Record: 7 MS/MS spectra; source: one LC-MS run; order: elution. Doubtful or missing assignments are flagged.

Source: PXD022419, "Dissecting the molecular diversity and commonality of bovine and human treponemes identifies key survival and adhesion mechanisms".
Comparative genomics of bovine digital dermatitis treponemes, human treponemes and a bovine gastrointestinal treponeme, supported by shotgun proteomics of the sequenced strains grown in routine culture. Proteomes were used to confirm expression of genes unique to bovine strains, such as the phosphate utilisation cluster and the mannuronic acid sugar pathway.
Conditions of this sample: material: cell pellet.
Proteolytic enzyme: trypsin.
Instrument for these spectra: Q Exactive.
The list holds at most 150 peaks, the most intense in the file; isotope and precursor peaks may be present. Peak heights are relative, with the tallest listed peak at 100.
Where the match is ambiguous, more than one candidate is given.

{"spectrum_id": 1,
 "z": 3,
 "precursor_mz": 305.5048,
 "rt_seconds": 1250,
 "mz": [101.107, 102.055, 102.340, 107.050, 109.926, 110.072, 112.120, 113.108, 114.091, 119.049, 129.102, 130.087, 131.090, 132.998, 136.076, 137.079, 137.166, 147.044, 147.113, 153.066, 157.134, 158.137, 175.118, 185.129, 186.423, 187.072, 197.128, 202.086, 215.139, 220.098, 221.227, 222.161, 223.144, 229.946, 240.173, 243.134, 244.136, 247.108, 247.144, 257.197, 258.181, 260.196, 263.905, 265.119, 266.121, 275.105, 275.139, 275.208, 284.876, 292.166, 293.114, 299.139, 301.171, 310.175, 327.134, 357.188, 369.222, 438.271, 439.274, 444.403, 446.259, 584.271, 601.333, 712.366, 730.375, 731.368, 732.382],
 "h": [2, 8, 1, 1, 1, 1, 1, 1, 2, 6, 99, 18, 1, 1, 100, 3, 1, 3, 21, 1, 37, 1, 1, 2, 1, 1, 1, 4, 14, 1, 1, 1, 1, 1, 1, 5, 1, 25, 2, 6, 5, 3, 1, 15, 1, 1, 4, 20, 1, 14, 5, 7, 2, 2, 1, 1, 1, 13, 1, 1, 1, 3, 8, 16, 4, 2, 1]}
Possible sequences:
1. AIEYYKK: almost certain
Matched intensity: 86%; Bonds covered: 5 of 6; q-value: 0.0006; Observed mass: 913.493 Da
Fragment annotation:
m/z 101.107: imm(K)
m/z 102.055: imm(E)
m/z 129.102: y1-18
m/z 130.087: y1-17
m/z 131.090: y1-17+i
m/z 136.076: imm(Y)
m/z 137.079: imm(Y)+i
m/z 147.113: y1
m/z 157.134: a2
m/z 158.137: a2+i
m/z 185.129: b2
m/z 215.139: int(IE-28)
m/z 243.134: int(IE)
m/z 244.136: int(IE)+i
m/z 257.197: y2-18
m/z 258.181: y2-17
m/z 265.119: int(EY-28)
m/z 266.121: int(EY-28)+i
m/z 275.105: int(EY-18)
m/z 275.208: y2
m/z 292.166: int(YK)
m/z 293.114: int(EY)
m/z 299.139: int(YY-28)
m/z 301.171: y4(2+)
m/z 327.134: int(YY)
m/z 438.271: y3
m/z 439.274: y3+i
m/z 584.271: int(EYYK)
m/z 601.333: y4
m/z 712.366: y5-18
m/z 730.375: y5

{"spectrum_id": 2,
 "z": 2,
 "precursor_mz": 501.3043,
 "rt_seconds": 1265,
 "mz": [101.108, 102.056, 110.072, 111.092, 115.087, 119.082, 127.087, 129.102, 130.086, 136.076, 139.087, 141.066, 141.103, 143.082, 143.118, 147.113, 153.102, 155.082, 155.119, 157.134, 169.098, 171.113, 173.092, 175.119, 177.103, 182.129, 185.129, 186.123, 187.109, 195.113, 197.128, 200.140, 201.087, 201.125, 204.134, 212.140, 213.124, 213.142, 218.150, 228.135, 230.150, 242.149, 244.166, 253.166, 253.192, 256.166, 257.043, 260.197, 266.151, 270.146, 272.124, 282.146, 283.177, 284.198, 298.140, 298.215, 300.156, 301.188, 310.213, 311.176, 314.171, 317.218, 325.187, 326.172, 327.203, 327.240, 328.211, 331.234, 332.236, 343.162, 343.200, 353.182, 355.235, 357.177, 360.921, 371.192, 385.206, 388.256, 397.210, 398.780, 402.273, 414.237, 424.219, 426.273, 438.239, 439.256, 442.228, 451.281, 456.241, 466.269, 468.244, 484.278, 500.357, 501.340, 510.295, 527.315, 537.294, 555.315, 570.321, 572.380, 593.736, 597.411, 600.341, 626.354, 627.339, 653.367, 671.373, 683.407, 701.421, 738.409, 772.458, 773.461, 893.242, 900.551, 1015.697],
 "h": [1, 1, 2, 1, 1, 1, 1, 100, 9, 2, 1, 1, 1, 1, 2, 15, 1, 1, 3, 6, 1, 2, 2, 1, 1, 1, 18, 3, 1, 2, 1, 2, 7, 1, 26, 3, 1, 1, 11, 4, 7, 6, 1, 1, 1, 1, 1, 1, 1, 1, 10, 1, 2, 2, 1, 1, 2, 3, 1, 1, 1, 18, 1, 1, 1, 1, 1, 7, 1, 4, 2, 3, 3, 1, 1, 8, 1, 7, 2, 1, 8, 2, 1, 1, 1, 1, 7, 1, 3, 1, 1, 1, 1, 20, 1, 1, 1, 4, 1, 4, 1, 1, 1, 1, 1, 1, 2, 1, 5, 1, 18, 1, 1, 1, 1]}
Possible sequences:
1. TKAEAVALAK: almost certain
Matched intensity: 55%; Bonds covered: 8 of 9; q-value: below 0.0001; Observed mass: 1000.594 Da
Fragment annotation:
m/z 101.108: imm(K)
m/z 102.056: imm(E)
m/z 129.102: y1-18
m/z 130.086: y1-17
m/z 147.113: y1
m/z 200.140: y2-18
m/z 201.125: y2-17
m/z 212.140: b2-18
m/z 213.124: b2-17
m/z 213.142: b2-18+i
m/z 218.150: y2
m/z 230.150: b2
m/z 242.149: int(AVA)
m/z 256.166: int(ALA)
m/z 272.124: int(AEA)
m/z 282.146: int(EAV-18)
m/z 283.177: b3-18
m/z 284.198: int(VAL)
m/z 300.156: int(EAV)
m/z 301.188: b3
m/z 331.234: y3
m/z 332.236: y3+i
m/z 355.235: int(AVAL)
m/z 371.192: int(AEAV)
m/z 402.273: y4
m/z 572.380: y6
m/z 600.341: b6
m/z 653.367: b7-18
m/z 671.373: b7
m/z 683.407: y7-18
m/z 701.421: y7
m/z 772.458: y8
m/z 773.461: y8+i
m/z 900.551: y9

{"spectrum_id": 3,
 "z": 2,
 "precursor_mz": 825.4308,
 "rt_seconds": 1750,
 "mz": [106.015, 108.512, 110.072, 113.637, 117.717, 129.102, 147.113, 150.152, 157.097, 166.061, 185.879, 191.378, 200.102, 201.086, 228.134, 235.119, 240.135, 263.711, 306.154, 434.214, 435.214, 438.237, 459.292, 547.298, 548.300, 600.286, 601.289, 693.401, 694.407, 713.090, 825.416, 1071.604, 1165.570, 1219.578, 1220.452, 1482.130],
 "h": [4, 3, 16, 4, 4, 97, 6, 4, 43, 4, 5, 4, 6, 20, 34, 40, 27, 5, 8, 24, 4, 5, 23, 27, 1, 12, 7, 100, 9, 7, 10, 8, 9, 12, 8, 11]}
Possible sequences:
1. GVAEKDLEDPHAQIK: highly likely
Matched intensity: 76%; Bonds covered: 6 of 14; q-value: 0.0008; Observed mass: 1648.847 Da
Fragment annotation:
m/z 110.072: imm(H)
m/z 129.102: a2
m/z 147.113: y1
m/z 157.097: b2
m/z 200.102: int(AQ)
m/z 201.086: int(AE)
m/z 228.134: b3
m/z 235.119: int(PH)
m/z 306.154: int(PHA)
m/z 434.214: int(PHAQ)
m/z 435.214: int(PHAQ)+i
m/z 459.292: y4
m/z 547.298: int(PHAQI)
m/z 548.300: int(PHAQI)+i
m/z 693.401: y6
m/z 694.407: y6+i
m/z 1165.570: y10

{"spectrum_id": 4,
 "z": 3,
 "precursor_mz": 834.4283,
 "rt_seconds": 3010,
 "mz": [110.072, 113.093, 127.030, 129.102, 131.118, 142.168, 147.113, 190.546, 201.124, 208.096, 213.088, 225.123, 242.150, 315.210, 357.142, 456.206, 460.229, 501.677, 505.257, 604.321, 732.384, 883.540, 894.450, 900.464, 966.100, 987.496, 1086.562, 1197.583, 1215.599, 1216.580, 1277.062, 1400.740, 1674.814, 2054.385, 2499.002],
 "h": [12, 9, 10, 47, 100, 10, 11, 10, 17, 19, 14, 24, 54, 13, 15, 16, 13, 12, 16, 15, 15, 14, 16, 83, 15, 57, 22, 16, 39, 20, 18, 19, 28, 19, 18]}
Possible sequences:
1. LQSGETVLSADGKEVSPAQVMGAAR: highly likely
Matched intensity: 45%; Bonds covered: 9 of 24; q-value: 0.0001; Observed mass: 2500.263 Da
Fragment annotation:
m/z 201.124: int(TV)
m/z 225.123: b2-17
m/z 242.150: b2
m/z 505.257: y5
m/z 604.321: y6
m/z 732.384: y7
m/z 900.464: y9
m/z 987.496: y10
m/z 1086.562: y11
m/z 1197.583: y12-18
m/z 1215.599: y12
m/z 1400.740: y14

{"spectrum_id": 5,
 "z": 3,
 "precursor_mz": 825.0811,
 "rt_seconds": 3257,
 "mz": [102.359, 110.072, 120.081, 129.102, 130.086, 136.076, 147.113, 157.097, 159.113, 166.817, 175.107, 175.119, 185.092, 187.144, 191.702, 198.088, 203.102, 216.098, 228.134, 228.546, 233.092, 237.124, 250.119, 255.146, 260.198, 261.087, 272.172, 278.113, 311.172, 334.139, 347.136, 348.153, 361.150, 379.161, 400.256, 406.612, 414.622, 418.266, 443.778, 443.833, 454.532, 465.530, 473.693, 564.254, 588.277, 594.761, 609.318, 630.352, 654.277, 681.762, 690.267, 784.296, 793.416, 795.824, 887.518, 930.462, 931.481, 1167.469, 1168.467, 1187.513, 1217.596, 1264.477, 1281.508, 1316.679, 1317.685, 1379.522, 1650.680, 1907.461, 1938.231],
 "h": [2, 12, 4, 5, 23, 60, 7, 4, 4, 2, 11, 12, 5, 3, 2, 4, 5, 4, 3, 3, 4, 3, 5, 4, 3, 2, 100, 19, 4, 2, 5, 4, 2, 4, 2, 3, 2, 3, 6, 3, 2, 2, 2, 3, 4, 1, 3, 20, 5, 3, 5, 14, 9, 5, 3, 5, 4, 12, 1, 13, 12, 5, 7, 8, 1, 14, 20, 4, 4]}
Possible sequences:
1. TTYNTINYSVVSTVHYPDGTLK: highly likely
Matched intensity: 37%; Bonds covered: 9 of 21; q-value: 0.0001; Observed mass: 2472.221 Da
Fragment annotation:
m/z 110.072: imm(H)
m/z 129.102: y1-18
m/z 130.086: y1-17
m/z 136.076: imm(Y)
m/z 147.113: y1
m/z 175.107: a2
m/z 185.092: b2-18
m/z 203.102: b2
m/z 260.198: y2
m/z 348.153: b3-18
m/z 361.150: int(TYN-18)
m/z 379.161: int(TYN)
m/z 400.256: y4-18
m/z 418.266: y4
m/z 609.318: y11(2+)
m/z 630.352: y6
m/z 793.416: y7
m/z 930.462: y8
m/z 1217.596: y11
m/z 1316.679: y12
m/z 1317.685: y12+i

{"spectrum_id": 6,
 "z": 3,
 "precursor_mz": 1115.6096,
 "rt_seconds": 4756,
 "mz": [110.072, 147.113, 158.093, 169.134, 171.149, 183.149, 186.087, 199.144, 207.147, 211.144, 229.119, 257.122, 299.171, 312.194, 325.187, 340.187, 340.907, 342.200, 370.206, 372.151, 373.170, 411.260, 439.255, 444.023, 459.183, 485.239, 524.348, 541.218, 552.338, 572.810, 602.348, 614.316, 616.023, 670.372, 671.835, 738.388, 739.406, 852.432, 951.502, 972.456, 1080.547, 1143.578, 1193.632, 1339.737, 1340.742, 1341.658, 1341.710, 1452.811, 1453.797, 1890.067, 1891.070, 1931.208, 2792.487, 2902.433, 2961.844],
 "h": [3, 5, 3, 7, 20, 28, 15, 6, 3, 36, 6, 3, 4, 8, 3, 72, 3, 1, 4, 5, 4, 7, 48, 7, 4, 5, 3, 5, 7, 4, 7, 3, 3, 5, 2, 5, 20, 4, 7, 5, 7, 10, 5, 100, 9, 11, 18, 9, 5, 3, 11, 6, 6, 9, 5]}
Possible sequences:
1. VVSGENASLDIANALPLEVIPVGFTVHNVELK: highly likely
Matched intensity: 60%; Bonds covered: 9 of 31; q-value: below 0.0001; Observed mass: 3343.807 Da
Fragment annotation:
m/z 110.072: imm(H)
m/z 147.113: y1
m/z 171.149: a2
m/z 199.144: b2
m/z 257.122: int(ANA)
m/z 299.171: int(IAN)
m/z 325.187: b4-18
m/z 340.187: int(PLE)
m/z 342.200: int(LDI)
m/z 370.206: y6(2+)
m/z 372.151: int(GENA)
m/z 373.170: int(VSGE)
m/z 439.255: int(PLEV)
m/z 552.338: int(PLEVI)
m/z 602.348: y5
m/z 670.372: y12(2+)
m/z 739.406: y6
m/z 972.456: b10
m/z 1339.737: y12
m/z 1340.742: y12+i
m/z 1341.658: b14
m/z 1452.811: y13
m/z 1891.070: y17

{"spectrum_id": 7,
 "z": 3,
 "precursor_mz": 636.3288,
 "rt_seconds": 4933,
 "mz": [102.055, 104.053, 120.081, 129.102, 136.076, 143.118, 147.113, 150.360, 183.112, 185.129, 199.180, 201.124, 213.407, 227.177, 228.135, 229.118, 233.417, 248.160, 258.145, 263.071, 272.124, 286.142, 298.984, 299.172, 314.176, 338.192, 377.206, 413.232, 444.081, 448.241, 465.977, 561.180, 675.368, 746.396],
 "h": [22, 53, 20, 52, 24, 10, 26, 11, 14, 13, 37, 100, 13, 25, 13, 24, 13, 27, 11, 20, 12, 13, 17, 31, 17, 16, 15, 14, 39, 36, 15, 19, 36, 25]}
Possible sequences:
1. ILEWMDLM[Oxidation]LAVQAETK: about even
2. ILEWM[Oxidation]DLMLAVQAETK: less likely
The fragments leave the site open.
Observed mass: 1905.965 Da
Fragment annotation for the leading candidate:
m/z 102.055: imm(E)
m/z 104.053: imm(M)
m/z 129.102: y1-18
m/z 147.113: y1
m/z 199.180: a2
m/z 227.177: b2
m/z 248.160: y2
m/z 299.172: int(AVQ)
m/z 338.192: y6(2+)
m/z 377.206: y3
m/z 448.241: y4
m/z 675.368: y6
m/z 746.396: y7